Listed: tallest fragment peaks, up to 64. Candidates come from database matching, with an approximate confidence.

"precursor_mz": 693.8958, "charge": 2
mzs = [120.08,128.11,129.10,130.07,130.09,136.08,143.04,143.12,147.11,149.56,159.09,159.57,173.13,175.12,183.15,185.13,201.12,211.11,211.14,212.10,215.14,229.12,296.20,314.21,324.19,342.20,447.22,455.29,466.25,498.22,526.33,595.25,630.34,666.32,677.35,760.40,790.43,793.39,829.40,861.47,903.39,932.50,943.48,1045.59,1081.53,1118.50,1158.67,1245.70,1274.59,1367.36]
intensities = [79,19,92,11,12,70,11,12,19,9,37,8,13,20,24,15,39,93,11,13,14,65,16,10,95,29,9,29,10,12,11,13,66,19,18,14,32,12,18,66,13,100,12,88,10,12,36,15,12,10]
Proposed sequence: (ac)-VSILAAIDEASKK (prob. 0.75); else something else (prob. 0.25)
Observed mass: 1385.777 Da
Peak identities:
| m/z | ion |
|---|---|
| 129.10 | y(1)-18 |
| 130.09 | y(1)-17 |
| 147.11 | y(1) |
| 185.13 | LA internal |
| 201.12 | a(2) |
| 211.11 | b(2)-18 |
| 229.12 | b(2) |
| 314.21 | a(3) |
| 324.19 | b(3)-18 |
| 342.20 | b(3) |
| 455.29 | b(4) |
| 526.33 | b(5) |
| 677.35 | y(6) |
| 790.43 | y(7) |
| 861.47 | y(8) |
| 932.50 | y(9) |
| 1045.59 | y(10) |
| 1158.67 | y(11) |
| 1245.70 | y(12) |

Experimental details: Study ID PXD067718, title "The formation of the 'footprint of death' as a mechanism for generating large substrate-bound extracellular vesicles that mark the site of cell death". Sample source (organism): Homo sapiens. Conditions of this sample: strain: A431; treatment: BH3-mimetic cocktail (ABT-737 plus S63845); dose: 2.5 µM ABT-737, 0.5 µM S63845. The protease here was trypsin. Fragment spectra were generated by HCD and measured on Orbitrap Eclipse.